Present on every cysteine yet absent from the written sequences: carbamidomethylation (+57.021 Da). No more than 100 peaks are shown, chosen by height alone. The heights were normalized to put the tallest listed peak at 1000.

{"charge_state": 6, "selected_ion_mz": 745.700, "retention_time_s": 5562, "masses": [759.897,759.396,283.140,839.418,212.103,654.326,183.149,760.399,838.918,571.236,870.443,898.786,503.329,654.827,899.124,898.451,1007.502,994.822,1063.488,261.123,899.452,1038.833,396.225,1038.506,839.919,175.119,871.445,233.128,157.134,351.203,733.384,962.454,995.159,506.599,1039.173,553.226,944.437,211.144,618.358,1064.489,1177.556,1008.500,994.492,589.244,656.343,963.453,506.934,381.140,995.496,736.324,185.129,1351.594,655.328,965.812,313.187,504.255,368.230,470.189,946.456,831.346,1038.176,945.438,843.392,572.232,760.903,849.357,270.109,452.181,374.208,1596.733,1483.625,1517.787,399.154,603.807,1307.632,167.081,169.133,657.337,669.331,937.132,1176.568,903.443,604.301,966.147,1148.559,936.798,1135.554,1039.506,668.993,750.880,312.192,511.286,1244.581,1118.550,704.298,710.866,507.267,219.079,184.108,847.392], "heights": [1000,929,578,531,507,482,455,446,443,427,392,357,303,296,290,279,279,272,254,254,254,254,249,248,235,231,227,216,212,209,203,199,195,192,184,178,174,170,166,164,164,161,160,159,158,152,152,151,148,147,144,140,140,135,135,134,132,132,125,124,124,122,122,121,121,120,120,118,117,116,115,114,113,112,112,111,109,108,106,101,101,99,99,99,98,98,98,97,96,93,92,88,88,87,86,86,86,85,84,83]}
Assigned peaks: 175.119: y1 | 283.140: int PNA | 312.192: int PIT | 374.208: int PYL | 396.225: int LPNA | 503.329: y4 | 504.255: y8²⁺ | 506.599: y13³⁺ | 506.934: y13³⁺+i | 507.267: y13³⁺+2i | 511.286: int PITAQ | 603.807: y10²⁺ | 618.358: y5 | 654.326: y11²⁺ | 654.827: y11²⁺+i | 655.328: y11²⁺+2i | 656.343: int PYLPNA | 710.866: y12²⁺ | 733.384: y6 | 750.880: y13-NH3²⁺ | 759.396: y13²⁺ | 759.897: y13²⁺+i | 760.399: y13²⁺+2i | 760.903: y13²⁺+3i | 870.443: y7 | 871.445: y7+i | 898.451: y23³⁺ | 898.786: y23³⁺+i | 899.124: y23³⁺+2i | 899.452: y23³⁺+3i | 1007.502: y8 | 1008.500: y8+i | 1135.554: y9 | 1307.632: y11 | 1517.787: y13
Candidates:
* GPECTPYLPNAIM(+15.99)TTNPYVRPDDYGIPITAQHHDDKTVR, probability 85%
Formula: C195H298N54O63S2
Theoretical neutral mass: 4468.1216 Da
Neutral mass: 4468.156 Da
Termini: one end was not made by the enzyme
Stretches of unproven order: G1-N16, P17-I26, K36-V38

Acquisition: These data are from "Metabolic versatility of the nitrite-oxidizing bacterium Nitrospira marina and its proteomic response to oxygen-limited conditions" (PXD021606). The sample was prepared from Nitrospira marina Nb-295. Digestion was done with trypsin. The instrument used was Q Exactive.